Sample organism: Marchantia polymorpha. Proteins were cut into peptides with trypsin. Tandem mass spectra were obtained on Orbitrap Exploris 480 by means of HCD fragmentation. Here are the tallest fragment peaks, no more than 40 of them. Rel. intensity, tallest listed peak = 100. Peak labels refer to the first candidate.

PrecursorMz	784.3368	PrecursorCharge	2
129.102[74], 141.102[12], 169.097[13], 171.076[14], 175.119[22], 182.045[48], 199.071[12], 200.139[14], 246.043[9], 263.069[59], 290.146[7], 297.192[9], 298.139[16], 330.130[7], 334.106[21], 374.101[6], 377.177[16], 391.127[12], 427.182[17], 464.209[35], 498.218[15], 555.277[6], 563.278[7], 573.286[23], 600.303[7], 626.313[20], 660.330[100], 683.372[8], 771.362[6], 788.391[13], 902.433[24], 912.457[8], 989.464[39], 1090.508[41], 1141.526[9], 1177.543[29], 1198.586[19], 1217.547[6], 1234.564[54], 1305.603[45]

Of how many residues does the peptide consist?
Number of residues: 15.

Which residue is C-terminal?
Arginine, symbol R.

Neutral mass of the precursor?
With 1.00728 as the proton mass, (m/z − 1.00728) × 2 = 1566.659 Da.

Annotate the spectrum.
y1 +R at 175.119; y2 +D at 290.146; y3 +S at 377.177; y4 +S at 464.209; y5 +V at 563.278; y6 +P at 660.330; y7 +Q at 788.391; y8 +N at 902.433; y9 +S at 989.464; y10 +T at 1090.508; y11 +S at 1177.543; y12 +G at 1234.564; y13 +A at 1305.603; b2 +DM(ox) at 263.069; b3 +A at 334.106; b4 +G at 391.127; y7-NH3 at 771.362; y12-NH3 at 1217.547; b2-CH4SO at 199.071

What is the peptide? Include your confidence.
DM(ox)AGSTSNQPVSSDR [0.99]

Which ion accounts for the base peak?
m/z 660.330 corresponds to y6, i.e. the last 6 residues (PVSSDR), charge 1+.

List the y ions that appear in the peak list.
y1, y2, y3, y4, y5, y6, y7, y8, y9, y10, y11, y12 and y13.